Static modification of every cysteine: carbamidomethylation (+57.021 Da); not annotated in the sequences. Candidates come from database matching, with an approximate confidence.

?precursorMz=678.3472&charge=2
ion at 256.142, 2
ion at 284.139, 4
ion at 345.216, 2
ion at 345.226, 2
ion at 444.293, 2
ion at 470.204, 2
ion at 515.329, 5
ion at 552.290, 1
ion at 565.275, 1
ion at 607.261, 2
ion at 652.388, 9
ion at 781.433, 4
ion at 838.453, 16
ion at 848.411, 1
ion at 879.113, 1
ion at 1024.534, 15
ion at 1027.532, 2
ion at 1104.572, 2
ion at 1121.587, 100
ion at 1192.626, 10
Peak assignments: 345.226 -> y3 +AVR; 444.293 -> y4 +V; 515.329 -> y5 +A; 652.388 -> y6 +H; 781.433 -> y7 +E; 838.453 -> y8 +G; 1024.534 -> y9 +W; 1121.587 -> y10 +P; 1192.626 -> y11 +A; 1104.572 -> y10-NH3; 552.290 -> y10-H2O++; 256.142 -> int PW-CO; 284.139 -> int PW; 470.204 -> int PWGE; 607.261 -> int PWGEH
Rank 1: YAPWGEHAVAVR
Certainty: secure
Mods: none
Formula: C63H90N18O16
Mass error: +1.2 ppm
Explained intensity: 96%
Backbone bonds with an ion: 9 of 11
Protein's organism: Caulobacter vibrioides
Order not fixed by the main ion series: A10-R12

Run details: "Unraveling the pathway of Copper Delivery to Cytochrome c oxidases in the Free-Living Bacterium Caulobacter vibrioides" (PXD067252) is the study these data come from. In terms of species, the sample is from Caulobacter vibrioides NA1000. Sample conditions: strain: NA1000; material: whole cells. Proteins were subjected to digestion with trypsin. Run on timsTOF Pro.